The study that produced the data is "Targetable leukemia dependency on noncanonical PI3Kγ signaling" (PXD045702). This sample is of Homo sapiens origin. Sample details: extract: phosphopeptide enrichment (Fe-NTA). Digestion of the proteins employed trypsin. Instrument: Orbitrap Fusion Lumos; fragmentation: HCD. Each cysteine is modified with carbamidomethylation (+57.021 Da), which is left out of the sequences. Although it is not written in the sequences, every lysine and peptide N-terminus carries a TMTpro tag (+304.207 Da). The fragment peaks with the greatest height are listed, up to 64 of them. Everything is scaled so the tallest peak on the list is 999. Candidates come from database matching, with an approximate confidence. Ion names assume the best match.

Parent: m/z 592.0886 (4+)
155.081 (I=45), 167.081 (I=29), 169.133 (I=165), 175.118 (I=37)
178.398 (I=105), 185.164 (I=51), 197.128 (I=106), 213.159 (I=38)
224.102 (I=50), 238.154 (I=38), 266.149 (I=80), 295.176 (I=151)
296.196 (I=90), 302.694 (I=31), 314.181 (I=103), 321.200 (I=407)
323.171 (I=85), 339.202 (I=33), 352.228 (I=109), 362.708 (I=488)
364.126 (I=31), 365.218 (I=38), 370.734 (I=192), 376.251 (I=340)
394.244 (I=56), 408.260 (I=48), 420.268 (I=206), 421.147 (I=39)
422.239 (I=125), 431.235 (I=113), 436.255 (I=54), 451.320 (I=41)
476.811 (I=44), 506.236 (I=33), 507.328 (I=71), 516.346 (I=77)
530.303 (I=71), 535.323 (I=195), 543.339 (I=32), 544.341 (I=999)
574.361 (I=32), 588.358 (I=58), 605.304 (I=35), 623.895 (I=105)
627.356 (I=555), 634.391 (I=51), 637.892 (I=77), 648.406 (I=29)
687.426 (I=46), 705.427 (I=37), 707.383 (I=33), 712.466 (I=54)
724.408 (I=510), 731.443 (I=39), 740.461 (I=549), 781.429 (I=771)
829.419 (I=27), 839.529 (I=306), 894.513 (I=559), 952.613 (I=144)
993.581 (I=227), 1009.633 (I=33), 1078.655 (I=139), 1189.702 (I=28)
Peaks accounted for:
175.12 → y1
431.24 → y4
530.30 → y5
627.36 → y6
314.18 → y6²⁺
724.41 → y7
362.71 → y7²⁺
781.43 → y8
894.51 → y9
993.58 → y10
1189.70 → y12
376.25 → b1
544.34 → b3
740.46 → b5
839.53 → b6
952.61 → b7
1009.63 → b8
707.38 → y7-NH3
1078.66 → b9-H3PO4
516.35 → a3
712.47 → a5
155.08 → int(GP)
169.13 → int(PV-CO)
185.16 → int(VL-CO)
197.13 → int(PV)
213.16 → int(VL)
266.15 → int(PAP)
296.20 → int(PVV)
364.13 → int(S[Phospho]PV)
365.22 → int(PAPV)
421.15 → int(GS[Phospho]PV)
Candidates:
1) APAPVVLGS[Phospho]PVVLGPPVGQAR	very strong, 99%
PTMs: phosphorylation on S9
Elemental formula: C99[13C]7H179N26[15N]2O30P
Monoisotopic mass: 2364.3255 Da
Precursor mass error: -0.1 ppm
Matched intensity: 72%
Backbone bonds with an ion: 15 of 20
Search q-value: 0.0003
Source protein: Zinc finger protein 574 (ZNF574, Q6ZN55)
Protein positions: 156-176
Organism: Homo sapiens
Neutral mass: 2364.325 Da
Stretches of unproven order: P2-A3, P4-V5, P10-V11, G18-A20